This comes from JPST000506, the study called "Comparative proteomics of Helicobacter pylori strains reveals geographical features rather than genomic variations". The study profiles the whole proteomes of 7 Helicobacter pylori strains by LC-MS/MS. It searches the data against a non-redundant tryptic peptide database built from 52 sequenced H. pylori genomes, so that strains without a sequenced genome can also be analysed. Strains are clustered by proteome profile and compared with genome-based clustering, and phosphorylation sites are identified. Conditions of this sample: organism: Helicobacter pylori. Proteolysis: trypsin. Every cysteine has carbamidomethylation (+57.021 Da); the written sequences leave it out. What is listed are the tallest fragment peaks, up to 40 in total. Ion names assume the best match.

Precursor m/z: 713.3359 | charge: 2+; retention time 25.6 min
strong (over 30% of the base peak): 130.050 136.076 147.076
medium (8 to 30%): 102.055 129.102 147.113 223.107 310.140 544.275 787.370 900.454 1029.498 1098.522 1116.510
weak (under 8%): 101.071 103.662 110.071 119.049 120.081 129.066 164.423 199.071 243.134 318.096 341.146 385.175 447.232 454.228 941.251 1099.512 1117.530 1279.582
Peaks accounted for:
* 147.076 = y1
* 310.140 = y2
* 447.232 = b4
* 787.370 = b7
* 900.454 = b8
* 1029.498 = b9
* 1116.510 = b10
* 1279.582 = b11
* 129.066 = y1-H2O
* 130.050 = y1-NH3
* 1098.522 = b10-H2O
* 1099.512 = b10-NH3
* 243.134 = int EL
* 341.146 = int PNE
* 454.228 = int PNEL
* 101.071 = Imm-Q
* 102.055 = Imm-E
* 120.081 = Imm-F
* 136.076 = Imm-Y
Hits:
1. KGNFPNELESYQ - 0.99
Formula: C63H92N16O22; Explained intensity: 84%; Protein match: 3-methyl-2-oxobutanoate hydroxymethyltransferase (panB, A0A2T6VD39); Taxon: Helicobacter pylori; Observed mass: 1424.657 Da